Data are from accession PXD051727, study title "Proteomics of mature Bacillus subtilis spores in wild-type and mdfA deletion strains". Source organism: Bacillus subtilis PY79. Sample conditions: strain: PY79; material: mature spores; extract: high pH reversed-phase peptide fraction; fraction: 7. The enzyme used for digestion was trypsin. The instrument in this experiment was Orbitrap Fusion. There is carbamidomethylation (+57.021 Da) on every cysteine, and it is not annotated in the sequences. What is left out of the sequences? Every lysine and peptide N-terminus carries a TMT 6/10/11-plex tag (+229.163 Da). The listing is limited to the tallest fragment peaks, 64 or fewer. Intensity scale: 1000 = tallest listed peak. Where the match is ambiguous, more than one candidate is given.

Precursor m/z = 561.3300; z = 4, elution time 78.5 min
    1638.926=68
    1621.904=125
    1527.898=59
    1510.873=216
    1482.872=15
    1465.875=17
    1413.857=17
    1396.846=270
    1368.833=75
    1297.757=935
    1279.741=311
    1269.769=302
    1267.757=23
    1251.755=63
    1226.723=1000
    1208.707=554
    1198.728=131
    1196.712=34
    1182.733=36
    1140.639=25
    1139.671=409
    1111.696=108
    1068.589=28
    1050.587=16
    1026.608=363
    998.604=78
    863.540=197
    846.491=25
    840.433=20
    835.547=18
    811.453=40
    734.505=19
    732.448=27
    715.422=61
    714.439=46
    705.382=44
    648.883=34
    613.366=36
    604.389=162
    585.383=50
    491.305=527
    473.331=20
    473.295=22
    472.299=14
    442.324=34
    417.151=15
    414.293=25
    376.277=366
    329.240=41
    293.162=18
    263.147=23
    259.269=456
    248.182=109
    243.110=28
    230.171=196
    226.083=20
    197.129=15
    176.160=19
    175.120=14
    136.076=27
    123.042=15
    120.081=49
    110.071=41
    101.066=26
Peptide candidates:
#1 FKEYLSAVNQLDK (prob. 0.99)
Formula: C95[13C]12H171N20[15N]3O28
Precursor error: -3.1 ppm
Matched intensity: 71%
Backbone bonds with an ion: 10 of 12
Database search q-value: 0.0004
Protein match: Aldo-keto reductase YhdN (yhdN, P80874)
Species: Bacillus subtilis
Order not fixed by the main ion series: F1-K2, L5-S6
Interpreted peaks: y1 (376.277), y2 (491.305), y3 (604.389), y4 (732.448), y5 (846.491), b2 (734.505), b3 (863.540), b4 (1026.608), b6 (1226.723), b7 (1297.757), b9 (1510.873), b10 (1638.926), y2-H2O (473.295), y4-H2O (714.439), y4-NH3 (715.422), b6-H2O (1208.707), b7-H2O (1279.741), b10-NH3 (1621.904), b10-NH3^2 (811.453), a3 (835.547), a6 (1198.728), a7 (1269.769), a9 (1482.872), int NQ (243.110), imm F (120.081), imm Y (136.076), cleaved tag (230.171)